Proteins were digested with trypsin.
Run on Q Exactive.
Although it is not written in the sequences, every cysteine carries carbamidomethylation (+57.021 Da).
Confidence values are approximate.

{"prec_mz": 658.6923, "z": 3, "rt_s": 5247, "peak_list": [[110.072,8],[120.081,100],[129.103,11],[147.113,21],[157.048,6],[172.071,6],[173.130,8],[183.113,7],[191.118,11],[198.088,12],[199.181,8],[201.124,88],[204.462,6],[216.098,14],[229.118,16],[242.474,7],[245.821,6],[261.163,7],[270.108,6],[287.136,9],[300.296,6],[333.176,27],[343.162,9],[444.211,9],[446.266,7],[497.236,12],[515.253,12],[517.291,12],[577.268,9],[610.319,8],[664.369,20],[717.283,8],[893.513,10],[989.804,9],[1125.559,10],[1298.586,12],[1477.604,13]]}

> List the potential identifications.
{"DINTAIIDLGGNIFALGEK": "very strong"}

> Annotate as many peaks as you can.
- y1 +K, 147.113
- y3 +GE, 333.176
- y4 +L, 446.266
- y5 +A, 517.291
- y6 +F, 664.369
- b2 +DI, 229.118
- b3 +N, 343.162
- b4 +T, 444.211
- b5 +A, 515.253
- y1-H2O, 129.103
- b5-H2O, 497.236
- b6-H2O, 610.319
- a2, 201.124
- int(GN), 172.071
- int(NT-H2O), 198.088
- int(NT), 216.098
- int(NTA), 287.136
- imm F, 120.081

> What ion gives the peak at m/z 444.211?
m/z: 444.211 | Ion: b4 | Description: the first 4 residues (DINT), charge 1+

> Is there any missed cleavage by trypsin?
Zero.

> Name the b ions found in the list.
b2, b3, b4 and b5.

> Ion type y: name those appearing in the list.
y1, y3, y4, y5 and y6.